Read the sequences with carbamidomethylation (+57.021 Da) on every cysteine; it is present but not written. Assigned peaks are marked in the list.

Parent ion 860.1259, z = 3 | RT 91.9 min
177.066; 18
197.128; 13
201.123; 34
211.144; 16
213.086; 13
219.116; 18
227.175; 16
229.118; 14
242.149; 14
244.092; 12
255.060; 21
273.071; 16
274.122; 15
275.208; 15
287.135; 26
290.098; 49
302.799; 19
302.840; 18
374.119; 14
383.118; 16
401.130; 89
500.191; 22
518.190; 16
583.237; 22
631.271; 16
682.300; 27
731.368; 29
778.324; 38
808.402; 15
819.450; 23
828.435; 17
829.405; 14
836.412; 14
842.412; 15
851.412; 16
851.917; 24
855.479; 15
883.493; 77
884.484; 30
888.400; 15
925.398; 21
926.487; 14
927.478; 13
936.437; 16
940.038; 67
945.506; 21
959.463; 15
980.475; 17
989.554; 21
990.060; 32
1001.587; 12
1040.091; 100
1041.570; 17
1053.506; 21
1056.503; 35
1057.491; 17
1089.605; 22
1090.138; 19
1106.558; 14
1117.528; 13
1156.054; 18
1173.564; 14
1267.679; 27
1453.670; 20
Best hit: none found

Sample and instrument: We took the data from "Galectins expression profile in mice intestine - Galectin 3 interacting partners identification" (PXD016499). Sample: Mus musculus. The study asks whether glycolipid- and galectin-driven (GL-Lect) endocytosis operates in mouse intestinal enterocytes. Galectins in jejunum enterocyte lysates were enriched with lactose beads and identified by MS. His-tagged galectin-3 bound to jejunum (versus PBS alone) was pulled down with Ni-NTA to identify its binding partners. The sample: strain: C57BL/6; material: jejunum enterocytes. Digestion of the proteins employed trypsin. The fragmentation method was HCD.